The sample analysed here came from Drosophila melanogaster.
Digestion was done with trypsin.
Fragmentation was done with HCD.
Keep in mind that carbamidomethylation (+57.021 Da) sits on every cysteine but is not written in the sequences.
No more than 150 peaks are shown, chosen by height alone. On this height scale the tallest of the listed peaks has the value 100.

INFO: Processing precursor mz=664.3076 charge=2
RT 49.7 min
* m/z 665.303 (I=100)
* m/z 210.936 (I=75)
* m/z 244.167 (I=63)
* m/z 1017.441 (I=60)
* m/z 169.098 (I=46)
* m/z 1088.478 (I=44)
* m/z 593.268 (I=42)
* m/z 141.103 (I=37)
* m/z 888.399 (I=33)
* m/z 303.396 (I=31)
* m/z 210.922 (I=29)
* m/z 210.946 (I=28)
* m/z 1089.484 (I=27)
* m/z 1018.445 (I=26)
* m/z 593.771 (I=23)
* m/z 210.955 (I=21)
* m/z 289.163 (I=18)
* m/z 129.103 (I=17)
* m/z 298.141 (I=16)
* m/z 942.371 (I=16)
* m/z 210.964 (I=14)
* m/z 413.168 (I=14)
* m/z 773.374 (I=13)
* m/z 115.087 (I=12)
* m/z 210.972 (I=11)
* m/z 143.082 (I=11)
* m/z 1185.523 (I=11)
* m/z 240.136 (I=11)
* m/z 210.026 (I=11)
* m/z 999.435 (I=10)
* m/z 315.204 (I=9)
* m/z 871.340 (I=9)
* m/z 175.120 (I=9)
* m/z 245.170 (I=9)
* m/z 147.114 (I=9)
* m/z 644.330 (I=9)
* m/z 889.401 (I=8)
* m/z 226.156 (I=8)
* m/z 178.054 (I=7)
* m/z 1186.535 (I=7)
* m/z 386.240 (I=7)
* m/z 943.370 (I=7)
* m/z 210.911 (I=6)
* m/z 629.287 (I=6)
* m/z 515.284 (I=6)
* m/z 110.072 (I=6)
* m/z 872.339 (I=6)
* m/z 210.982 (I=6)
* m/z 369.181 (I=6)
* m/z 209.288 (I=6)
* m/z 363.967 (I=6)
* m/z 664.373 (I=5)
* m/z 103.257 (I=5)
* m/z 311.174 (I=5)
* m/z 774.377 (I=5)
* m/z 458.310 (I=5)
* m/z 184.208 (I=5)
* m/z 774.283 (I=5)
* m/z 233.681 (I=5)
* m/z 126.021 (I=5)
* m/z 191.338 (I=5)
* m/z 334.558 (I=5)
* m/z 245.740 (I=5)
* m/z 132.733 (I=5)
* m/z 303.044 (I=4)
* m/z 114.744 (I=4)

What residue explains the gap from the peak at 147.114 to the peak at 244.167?
Between the peaks lies a gap of 97.053, matching proline (P), for which the residue mass is 97.053.

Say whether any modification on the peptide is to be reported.
No modifications to list.

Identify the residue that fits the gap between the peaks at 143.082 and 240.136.
The spacing comes out at 97.054. That corresponds to proline (P), residue mass 97.053.

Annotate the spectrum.
m/z 147.114: y1 +K
m/z 244.167: y2 +P
m/z 315.204: y3 +A
m/z 386.240: y4 +A
m/z 515.284: y5 +E
m/z 644.330: y6 +E
m/z 773.374: y7 +E
m/z 888.399: y8 +D
m/z 1017.441: y9 +E
m/z 1088.478: y10 +A
m/z 1185.523: y11 +P
m/z 593.268: y11²⁺
m/z 143.082: b2 +AA
m/z 240.136: b3 +P
m/z 311.174: b4 +A
m/z 942.371: b9
m/z 129.103: y1-H2O
m/z 226.156: y2-H2O
m/z 999.435: y9-H2O
m/z 115.087: a2
m/z 141.103: internal AP-CO
m/z 169.098: internal AP
m/z 298.141: internal PAE
m/z 369.181: internal APAE
m/z 413.168: internal PAED
m/z 245.170: y2 iso1
m/z 593.771: y11²⁺ iso1
m/z 774.377: y7 iso1
m/z 889.401: y8 iso1
m/z 943.370: b9 iso1
m/z 1018.445: y9 iso1
m/z 1089.484: y10 iso1
m/z 1186.535: y11 iso1

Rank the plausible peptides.
AAPAEDEEEAAPK (99%)

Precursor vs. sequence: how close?
The expected m/z is 664.3042, making the error +5.0 ppm.

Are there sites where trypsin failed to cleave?
No.

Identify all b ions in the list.
b2, b3, b4 and b9.